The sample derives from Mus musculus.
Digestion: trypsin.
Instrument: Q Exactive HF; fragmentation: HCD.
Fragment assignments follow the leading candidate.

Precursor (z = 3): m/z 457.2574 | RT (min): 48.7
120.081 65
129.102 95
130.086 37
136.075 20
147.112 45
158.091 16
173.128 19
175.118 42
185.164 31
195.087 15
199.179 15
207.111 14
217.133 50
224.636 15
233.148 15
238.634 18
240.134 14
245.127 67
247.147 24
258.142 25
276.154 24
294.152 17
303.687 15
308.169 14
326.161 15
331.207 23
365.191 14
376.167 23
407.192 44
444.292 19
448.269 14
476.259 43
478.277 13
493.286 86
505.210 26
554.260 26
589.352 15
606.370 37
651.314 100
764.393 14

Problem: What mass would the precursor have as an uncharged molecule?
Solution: With 1.00728 as the proton mass, (m/z − 1.00728) × 3 = 1368.750 Da.

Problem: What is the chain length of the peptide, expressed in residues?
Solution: 12 residues long.

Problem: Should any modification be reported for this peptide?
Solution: No, none to report.

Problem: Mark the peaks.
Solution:
147.112  y(1)+
276.154  y(2)+
407.192  y(3)+
554.260  y(4)+
651.314  y(5)+
326.161  y(5)++
764.393  y(6)+
493.286  b(5)+
247.147  b(5)++
606.370  b(6)+
303.687  b(6)++
129.102  y(1)-H2O+
130.086  y(1)-NH3+
258.142  y(2)-H2O+
476.259  b(5)-NH3+
238.634  b(5)-NH3++
195.087  internal-GH
217.133  internal-PF-CO
245.127  internal-PF
294.152  internal-VGH
308.169  internal-GHL
365.191  internal-AVGH
376.167  internal-PFM
505.210  internal-PFME
120.081  F immonium

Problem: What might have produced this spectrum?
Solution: {"KAVGHLIPFMEK": "99%"}

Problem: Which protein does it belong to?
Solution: Methionine synthase (Mtr, A6H5Y3), residues 730 to 741.